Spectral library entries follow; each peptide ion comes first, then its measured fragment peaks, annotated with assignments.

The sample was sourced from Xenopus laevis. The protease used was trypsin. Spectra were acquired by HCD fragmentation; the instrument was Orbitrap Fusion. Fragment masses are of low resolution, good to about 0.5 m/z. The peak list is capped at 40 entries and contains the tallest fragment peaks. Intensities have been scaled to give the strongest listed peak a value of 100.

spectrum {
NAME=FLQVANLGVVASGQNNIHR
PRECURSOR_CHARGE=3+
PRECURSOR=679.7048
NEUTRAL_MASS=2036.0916
- 129.1 : 23
- 147.1 : 20
- 171.0 : 24
- 173.1 : 17
- 175.1 : 29 <y(1)>
- 199.2 : 16
- 200.2 : 19
- 201.1 : 28
- 228.2 : 22
- 233.2 : 60 <a(2)>
- 261.2 : 27 <b(2)>
- 285.0 : 20
- 312.1 : 15 <y(2)>
- 356.1 : 16
- 389.2 : 26 <b(3)>
- 413.2 : 13
- 455.1 : 23
- 463.2 : 15
- 537.3 : 15
- 580.5 : 100
- 581.4 : 21
- 664.1 : 19
- 670.6 : 16
- 766.9 : 14
- 775.3 : 17 <y(15)^2>
- 805.0 : 14
- 821.3 : 16 <y(7)-17>
- 838.4 : 29 <y(7)>
- 866.4 : 22
- 889.0 : 16 <y(17)^2>
- 925.5 : 51 <y(8)>
- 926.5 : 16 <y(8) iso1>
- 933.5 : 25
- 996.5 : 64 <y(9)>
- 997.5 : 23 <y(9) iso1>
- 1095.5 : 56 <y(10)>
- 1096.5 : 32 <y(10) iso1>
- 1160.5 : 14
- 1251.7 : 19 <y(12)>
- 1252.6 : 17 <y(12) iso1>
}
Reliability: 0.99

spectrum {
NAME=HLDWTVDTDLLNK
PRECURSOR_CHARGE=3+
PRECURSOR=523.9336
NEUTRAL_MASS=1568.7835
- 129.1 : 59 <y(1)-18>
- 130.2 : 100
- 147.1 : 30 <y(1)>
- 173.1 : 15
- 187.1 : 17
- 199.1 : 20
- 223.3 : 25
- 244.1 : 19 <y(2)-17 or y(4)^2>
- 251.1 : 66 <b(2)>
- 261.1 : 59 <y(2)>
- 262.4 : 23
- 290.8 : 20
- 330.2 : 12
- 332.1 : 31
- 348.1 : 21 <b(3)-18>
- 366.1 : 36 <b(3)>
- 374.2 : 23 <y(3)>
- 416.9 : 14
- 427.0 : 14
- 445.2 : 36
- 450.2 : 13 <y(8)-18^2>
- 487.3 : 33 <y(4)>
- 506.2 : 55
- 507.2 : 19
- 552.4 : 18 <b(4)>
- 590.6 : 12
- 602.4 : 23 <y(5)>
- 635.3 : 84 <b(5)-18>
- 636.3 : 35 <b(5)-18 iso1>
- 653.3 : 46 <b(5)>
- 654.4 : 23 <b(5) iso1>
- 703.3 : 24 <y(6)>
- 704.4 : 14 <y(6) iso1>
- 752.4 : 14 <b(6)>
- 800.4 : 23
- 801.5 : 12
- 818.4 : 77 <y(7)>
- 819.4 : 30 <y(7) iso1>
- 820.3 : 13
- 917.4 : 12 <y(8)>
}
Reliability: 0.99